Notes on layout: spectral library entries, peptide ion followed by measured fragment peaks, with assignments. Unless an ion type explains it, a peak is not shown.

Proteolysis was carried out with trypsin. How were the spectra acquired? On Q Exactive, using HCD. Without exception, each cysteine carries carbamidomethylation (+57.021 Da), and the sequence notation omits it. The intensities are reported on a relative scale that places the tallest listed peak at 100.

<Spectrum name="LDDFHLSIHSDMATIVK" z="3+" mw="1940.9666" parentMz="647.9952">
<mz_values>104.053 110.072 120.081 129.103 130.087 147.113 201.123 229.119 246.181 344.144 501.262 600.281 628.276 640.800 642.329 657.859 706.328 726.392 741.838 742.346 777.417 783.357 792.364 810.384 857.437 864.453</mz_values>
<intensity_values>11 93 100 45 38 52 45 13 23 15 10 12 13 18 11 10 13 16 20 28 10 39 13 11 12 30</intensity_values>
<annotation>"M immonium" "H immonium" "F immonium" "y1-H2O" "y1-NH3" "y1" "a2" "b2" "y2" "b3" "y9 2+" "a5" "b5" "b11 2+" "p-NH3 3+" "y12 2+" "b12 2+" "y13 2+" "b13 2+" "b13 2+ isotope" "y7" "b14-H2O 2+" "b14 2+" "b7-H2O" "y15 2+" "y8"</annotation>
</Spectrum>
Match confidence: confident

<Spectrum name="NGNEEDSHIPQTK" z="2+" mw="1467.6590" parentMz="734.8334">
<mz_values>101.071 129.103 130.087 147.113 172.072 248.161 286.112 455.263 473.273 586.355 677.821 726.319 726.822 810.445 865.309 866.300 883.313 925.465 968.408 979.370 996.400 1054.516 1183.569</mz_values>
<intensity_values>43 15 4 19 8 15 8 7 100 9 4 13 15 4 7 7 17 7 9 9 22 4 6</intensity_values>
<annotation>"Q immonium" "y1-H2O" "y1-NH3" "y1" "b2" "y2" "b3" "y4-H2O" "y4" "y5" "y12 2+" "p-NH3 2+" "p-NH3 2+ isotope" "y7" "b8-H2O" "b8-NH3" "b8" "y8" "a9" "b9-NH3" "b9" "y9" "y10"</annotation>
</Spectrum>
Match confidence: confident